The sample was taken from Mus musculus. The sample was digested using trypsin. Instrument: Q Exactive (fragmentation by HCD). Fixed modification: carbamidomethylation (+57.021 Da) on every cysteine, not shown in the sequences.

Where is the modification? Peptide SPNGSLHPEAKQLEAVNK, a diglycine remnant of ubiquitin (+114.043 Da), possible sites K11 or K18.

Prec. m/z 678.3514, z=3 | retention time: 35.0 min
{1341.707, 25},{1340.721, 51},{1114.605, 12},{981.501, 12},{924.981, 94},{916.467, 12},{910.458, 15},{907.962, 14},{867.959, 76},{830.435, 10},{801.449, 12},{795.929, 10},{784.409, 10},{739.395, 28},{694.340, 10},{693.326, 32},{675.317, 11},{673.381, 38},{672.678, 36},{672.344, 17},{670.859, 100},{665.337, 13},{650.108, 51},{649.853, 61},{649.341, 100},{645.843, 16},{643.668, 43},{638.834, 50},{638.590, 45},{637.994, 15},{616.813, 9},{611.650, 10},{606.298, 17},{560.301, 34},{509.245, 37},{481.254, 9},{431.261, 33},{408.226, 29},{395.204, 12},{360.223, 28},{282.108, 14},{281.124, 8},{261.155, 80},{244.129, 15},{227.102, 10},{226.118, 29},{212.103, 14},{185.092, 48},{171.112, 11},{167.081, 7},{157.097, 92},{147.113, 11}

When tested against y4 at 431.261, y5 at 560.301 and y6 at 673.381, the placement at K11 holds and the placement at K18 does not. The modified residue is K11: SPNGSLHPEAK[GG]QLEAVNK.

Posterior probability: 0.99
Peaks accounted for:
147.11 → y1
157.10 → a2
167.08 → b2-H2O
171.11 → int. AV
185.09 → b2
212.10 → int. PN
227.10 → int. PE
244.13 → y2-NH3
261.16 → y2
281.12 → b3-H2O
282.11 → b3-NH3
360.22 → y3
395.20 → int. GSLH
431.26 → y4
560.30 → y5
606.30 → int. PNGSLH
616.81 → b11^2
649.34 → y17^3
665.34 → a7
670.86 → y11^2
672.34 → precursor-H2O^3
672.68 → precursor-NH3^3
673.38 → y6
675.32 → b7-H2O
693.33 → b7
739.40 → y12^2
784.41 → y7-NH3
795.93 → y13^2
801.45 → y7
830.44 → y14-H2O^2
867.96 → y15^2
916.47 → y16-NH3^2
924.98 → y16^2
1114.61 → y9
1340.72 → y11